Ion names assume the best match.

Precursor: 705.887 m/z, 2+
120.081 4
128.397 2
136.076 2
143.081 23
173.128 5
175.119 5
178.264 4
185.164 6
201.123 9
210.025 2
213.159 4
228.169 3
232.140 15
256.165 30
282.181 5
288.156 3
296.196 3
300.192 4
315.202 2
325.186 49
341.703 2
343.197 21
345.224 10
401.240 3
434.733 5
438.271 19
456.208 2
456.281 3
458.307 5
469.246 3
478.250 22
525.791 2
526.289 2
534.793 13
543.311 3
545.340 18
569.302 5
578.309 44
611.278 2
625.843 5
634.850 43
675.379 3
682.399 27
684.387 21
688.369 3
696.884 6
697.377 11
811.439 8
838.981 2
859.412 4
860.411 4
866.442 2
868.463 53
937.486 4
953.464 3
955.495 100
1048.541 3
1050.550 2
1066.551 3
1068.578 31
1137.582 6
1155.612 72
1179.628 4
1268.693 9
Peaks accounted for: 175.12 -> y1 | 232.14 -> y2 | 345.22 -> y3 | 458.31 -> y4 | 545.34 -> y5 | 682.40 -> y6 | 341.70 -> y6++ | 811.44 -> y7 | 868.46 -> y8 | 434.73 -> y8++ | 955.50 -> y9 | 478.25 -> y9++ | 1068.58 -> y10 | 534.79 -> y10++ | 1155.61 -> y11 | 578.31 -> y11++ | 1268.69 -> y12 | 634.85 -> y12++ | 143.08 -> b1 | 256.17 -> b2 | 343.20 -> b3 | 456.28 -> b4 | 543.31 -> b5 | 866.44 -> b8 | 953.46 -> b9 | 1066.55 -> b10 | 1179.63 -> b11 | 937.49 -> y9-H2O | 469.25 -> y9-H2O++ | 525.79 -> y10-H2O++ | 569.30 -> y11-H2O++ | 625.84 -> y12-H2O++ | 325.19 -> b3-H2O | 438.27 -> b4-H2O | 1048.54 -> b10-H2O | 228.17 -> a2 | 315.20 -> a3 | 696.88 -> prec-H2O++ | 697.38 -> prec-NH3++ | 173.13 -> int(IS-CO) | 201.12 -> int(IS) | 288.16 -> int(SLS) | 401.24 -> int(ISLS) | 526.29 -> y10-H2O++ 13C
Top candidate: (+43.01)-VISLSGEHSIIGR [0.80]

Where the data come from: Organism(s): Mus musculus. Protein cleavage by trypsin. Acquired on Orbitrap Fusion Lumos with HCD.